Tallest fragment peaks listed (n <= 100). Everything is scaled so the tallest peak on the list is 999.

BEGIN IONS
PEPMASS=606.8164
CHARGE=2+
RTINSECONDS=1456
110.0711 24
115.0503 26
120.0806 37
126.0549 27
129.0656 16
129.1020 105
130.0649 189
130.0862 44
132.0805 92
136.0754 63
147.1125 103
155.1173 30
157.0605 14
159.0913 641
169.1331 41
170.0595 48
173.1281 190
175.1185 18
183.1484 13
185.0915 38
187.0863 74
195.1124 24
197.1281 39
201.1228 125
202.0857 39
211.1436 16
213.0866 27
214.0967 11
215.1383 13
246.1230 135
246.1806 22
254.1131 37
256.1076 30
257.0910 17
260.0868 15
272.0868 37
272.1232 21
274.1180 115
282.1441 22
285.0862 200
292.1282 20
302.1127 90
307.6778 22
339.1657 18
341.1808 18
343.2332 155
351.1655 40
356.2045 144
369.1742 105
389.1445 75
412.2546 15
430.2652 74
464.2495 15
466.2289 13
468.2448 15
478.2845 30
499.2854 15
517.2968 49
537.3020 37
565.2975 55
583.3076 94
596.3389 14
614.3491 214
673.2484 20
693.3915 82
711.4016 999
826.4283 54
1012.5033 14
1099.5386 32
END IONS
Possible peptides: {"ISWDPPSSPVK": "99%"}
Mods: none; Elemental formula: C56H85N13O17; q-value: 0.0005; Taxon: Equus caballus; Order not fixed by the main ion series: none
Interpreted peaks:
y1-H2O	129.1020
y1-NH3	130.0862
y1	147.1125
immonium W	159.0913
int PV-CO	169.1331
a2	173.1281
int PS	185.0915
int PP	195.1124
int PV	197.1281
b2	201.1228
int DP	213.0866
int SW-CO	246.1230
y2	246.1806
int PSS-H2O	254.1131
int SW-H2O	256.1076
int PSS	272.1232
int SW	274.1180
int PPS	282.1441
int WD	302.1127
y6^2	307.6778
y3	343.2332
y7^2	356.2045
int PPSS	369.1742
int SWD	389.1445
y4-H2O	412.2546
y4	430.2652
int PPSSP	466.2289
int PSSPV	468.2448
y5-H2O	499.2854
y5	517.2968
int PPSSPV	565.2975
y6-H2O	596.3389
y6	614.3491
y7-H2O	693.3915
y7	711.4016
y8	826.4283
y9	1012.5033
y10	1099.5386

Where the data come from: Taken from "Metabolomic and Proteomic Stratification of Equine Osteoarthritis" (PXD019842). In terms of species, the sample is from Equus caballus. Sample conditions: material: synovial fluid; extract: ProteoMiner depleted. The peptides result from digestion with trypsin. Acquisition instrument: Q Exactive.